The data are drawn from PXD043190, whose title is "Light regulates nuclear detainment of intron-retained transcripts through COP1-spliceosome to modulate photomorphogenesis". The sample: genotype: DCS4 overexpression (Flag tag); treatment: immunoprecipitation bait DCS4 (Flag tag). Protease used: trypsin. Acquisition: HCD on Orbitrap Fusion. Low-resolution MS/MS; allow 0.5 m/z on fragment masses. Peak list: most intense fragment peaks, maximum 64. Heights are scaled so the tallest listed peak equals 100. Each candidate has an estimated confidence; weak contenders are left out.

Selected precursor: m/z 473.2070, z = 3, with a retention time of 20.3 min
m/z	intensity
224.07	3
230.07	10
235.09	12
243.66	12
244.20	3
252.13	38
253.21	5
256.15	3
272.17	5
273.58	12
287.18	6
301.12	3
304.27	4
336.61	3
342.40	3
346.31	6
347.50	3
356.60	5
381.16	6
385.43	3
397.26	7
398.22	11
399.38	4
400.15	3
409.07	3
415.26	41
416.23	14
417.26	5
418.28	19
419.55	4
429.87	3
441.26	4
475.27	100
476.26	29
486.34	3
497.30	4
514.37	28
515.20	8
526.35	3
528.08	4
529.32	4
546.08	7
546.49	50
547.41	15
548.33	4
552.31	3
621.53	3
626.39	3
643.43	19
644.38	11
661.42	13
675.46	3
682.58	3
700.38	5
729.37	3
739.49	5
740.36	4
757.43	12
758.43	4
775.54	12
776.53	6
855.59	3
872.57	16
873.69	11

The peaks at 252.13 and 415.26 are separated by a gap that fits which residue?
Between the peaks lies a gap of 163.13, matching tyrosine (Y), for which the residue mass is 163.06.

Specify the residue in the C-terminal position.
Glutamate, E.

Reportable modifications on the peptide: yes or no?
No.

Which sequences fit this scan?
NHYVEGGDAGNRE, probability 99%

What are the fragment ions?
  235.09 b2-NH3
  252.13 b2
  304.27 y2
  397.26 b3-H2O
  398.22 b3-NH3
  415.26 b3
  416.23 b3 M+1
  418.28 y3
  475.27 y4
  476.26 y4 M+1
  514.37 b4
  515.20 b4 M+1
  546.49 y5
  547.41 y5 M+1
  643.43 b5
  661.42 y6
  757.43 b7
  758.43 b7 M+1
  775.54 y8
  776.53 y8 M+1
  872.57 b8
  873.69 b8 M+1

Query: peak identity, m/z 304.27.
m/z 304.27 = y2; the last 2 residues (RE), charge 1+.

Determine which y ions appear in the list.
y2, y3, y4, y5, y6 and y8.

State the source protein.
Large ribosomal subunit protein uL30y (RPL7B, P60040), residues 219 to 231; number of other genes with the same peptide: 3.

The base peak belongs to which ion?
The signal at m/z 475.27 corresponds to y4, namely the last 4 residues (GNRE), charge 1+.